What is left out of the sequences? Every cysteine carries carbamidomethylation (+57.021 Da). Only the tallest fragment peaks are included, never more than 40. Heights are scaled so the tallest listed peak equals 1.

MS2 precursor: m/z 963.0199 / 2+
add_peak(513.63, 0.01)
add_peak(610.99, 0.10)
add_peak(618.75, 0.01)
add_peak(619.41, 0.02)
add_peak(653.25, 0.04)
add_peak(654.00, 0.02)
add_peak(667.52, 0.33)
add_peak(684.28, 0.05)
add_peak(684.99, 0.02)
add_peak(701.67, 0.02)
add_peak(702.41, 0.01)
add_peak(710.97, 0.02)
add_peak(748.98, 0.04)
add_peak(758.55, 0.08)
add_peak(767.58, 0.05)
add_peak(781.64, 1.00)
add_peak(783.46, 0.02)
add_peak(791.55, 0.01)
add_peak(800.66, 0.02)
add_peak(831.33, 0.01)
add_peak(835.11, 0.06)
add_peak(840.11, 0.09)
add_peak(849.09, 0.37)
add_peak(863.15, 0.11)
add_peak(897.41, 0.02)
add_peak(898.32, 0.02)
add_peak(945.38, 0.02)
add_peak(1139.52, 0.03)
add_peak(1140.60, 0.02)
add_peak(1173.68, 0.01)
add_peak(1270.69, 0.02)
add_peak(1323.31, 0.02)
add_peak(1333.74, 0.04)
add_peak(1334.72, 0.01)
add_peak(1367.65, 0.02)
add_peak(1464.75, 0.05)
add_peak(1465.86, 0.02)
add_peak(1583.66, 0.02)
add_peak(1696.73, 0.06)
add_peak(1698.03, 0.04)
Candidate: SLYPPPPPPQHLQMLPL (0.99)
Mods: none | Elemental formula: C92H141N21O22S | Calculated mass: 1924.0281 Da | Explained intensity: 60% | Backbone bonds with an ion: 6 of 16 | Species: Mus musculus | Termini: one end was not made by the enzyme | Residues whose order the peaks leave open: S1-L2, P6-M14, P16-L17
Labelled peaks:
mz,ion
684.28,y12^2+
781.64,y14^2+
840.11,b15-18^2+
849.09,b15^2+ or b8
863.15,y15^2+
1464.75,y13
1465.86,y13 isotope
1583.66,b14
1696.73,b15

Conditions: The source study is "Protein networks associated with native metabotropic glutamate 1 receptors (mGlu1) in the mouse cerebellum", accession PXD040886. This one is from Mus musculus. The digestion used trypsin. Note that the data were acquired on LTQ Orbitrap with CID fragmentation. Fragment m/z values are accurate only to about 0.5.